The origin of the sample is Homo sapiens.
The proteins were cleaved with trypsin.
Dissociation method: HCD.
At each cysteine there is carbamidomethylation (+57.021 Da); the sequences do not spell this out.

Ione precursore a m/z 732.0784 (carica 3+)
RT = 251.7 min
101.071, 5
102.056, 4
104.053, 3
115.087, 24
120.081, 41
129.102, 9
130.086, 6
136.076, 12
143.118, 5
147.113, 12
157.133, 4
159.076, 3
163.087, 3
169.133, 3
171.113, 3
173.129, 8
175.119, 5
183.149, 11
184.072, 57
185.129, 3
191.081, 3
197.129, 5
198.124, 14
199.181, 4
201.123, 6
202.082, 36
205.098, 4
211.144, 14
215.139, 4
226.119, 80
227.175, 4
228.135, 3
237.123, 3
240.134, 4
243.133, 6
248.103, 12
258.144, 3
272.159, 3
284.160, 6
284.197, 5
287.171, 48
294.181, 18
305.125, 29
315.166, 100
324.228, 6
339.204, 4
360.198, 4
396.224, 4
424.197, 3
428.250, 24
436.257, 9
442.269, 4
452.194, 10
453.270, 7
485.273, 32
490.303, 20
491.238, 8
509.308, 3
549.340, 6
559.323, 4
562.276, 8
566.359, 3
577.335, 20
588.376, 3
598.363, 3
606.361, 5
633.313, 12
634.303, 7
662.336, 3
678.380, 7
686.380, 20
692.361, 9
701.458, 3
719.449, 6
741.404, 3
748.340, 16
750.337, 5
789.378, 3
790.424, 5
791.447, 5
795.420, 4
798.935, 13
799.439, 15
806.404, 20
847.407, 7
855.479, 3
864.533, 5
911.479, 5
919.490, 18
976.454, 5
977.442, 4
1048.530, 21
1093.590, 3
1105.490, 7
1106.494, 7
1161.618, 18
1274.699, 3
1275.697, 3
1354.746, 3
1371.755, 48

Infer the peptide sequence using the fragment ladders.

The precursor has m/z 732.0784 and charge 3+, which gives a neutral mass of 2193.213 Da.

y ladder as read from the C-terminus, with water plus a proton (19.018) as the base:
y1 147.113: +128.095 = K
y2 294.181: +147.068 = F
y4 490.303: +196.122 = a gap consistent with P + V
y5 577.335: +87.032 = S
y6 692.361: +115.026 = D
y7 806.404: +114.043 = N
y8 919.490: +113.086 = L/I
y9 1048.530: +129.040 = E
y10 1161.618: +113.088 = L/I
y11 1274.699: +113.081 = L/I
y12 1371.755: +97.056 = P
Step from the last y ion to MH+: 822.47 = a gap (residues unknown)

Take a proton (1.007) as the start and read the b series from the N-terminus:
b2 202.082: +201.075 = a gap consistent with N + S
b3 315.166: +113.084 = L/I
b4 428.250: +113.084 = L/I
b5 485.273: +57.023 = G

Given the precursor mass, the b ion at 485.273 and the y ion at 1371.755 break bonds that are 338.20 apart: a gap (residues unknown)

So far the sequence reads <201.075>LLG<338.20>PLLELNDS<196.122>FK, with masses in place of the unread parts. L is written for L/I.

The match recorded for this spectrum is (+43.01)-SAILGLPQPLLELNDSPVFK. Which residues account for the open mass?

Gap 201.075 -> (+43.01)-SA (201.075)
Gap 338.20 -> LPQ (338.195)
Gap 196.122 -> PV (196.121)
Calculated mass 2193.205 Da; observed 2193.213 Da.

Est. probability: 99%
Identified fragments: y1 147.113; y2 294.181; y3^2+ 197.129; y4 490.303; y5 577.335; y6 692.361; y7 806.404; y8 919.490; y9 1048.530; y10 1161.618; y11 1274.699; y12 1371.755; y12^2+ 686.380; y14^2+ 798.935; y15^2+ 855.479; b2 202.082; b3 315.166; b4 428.250; b5 485.273; y1-H2O 129.102; y1-NH3 130.086; y5-H2O 559.323; y7-NH3 789.378; y13-H2O^2+ 741.404; y14-NH3^2+ 790.424; b2-H2O 184.072; a3 287.171; int LG-CO 143.118; int AI-CO 157.133; int LG 171.113; int LP-CO 183.149; int AI 185.129; int PQ-CO 198.124; int IL-CO 199.181; int LP 211.144; int LE-CO 215.139; int PQ 226.119; int IL 227.175; int LN 228.135; int LE 243.133; int SPV 284.160; int ILG 284.197; int PLL 324.228; int LPQ 339.204; int GLPQ 396.224; int LPQP 436.257; int PLLE 453.270; int PQPLL 549.340; int PLLEL 566.359; int PQPLLE 678.380; imm Q 101.071; imm E 102.056; imm F 120.081; y14^2+ isotope 799.439; y11 isotope 1275.697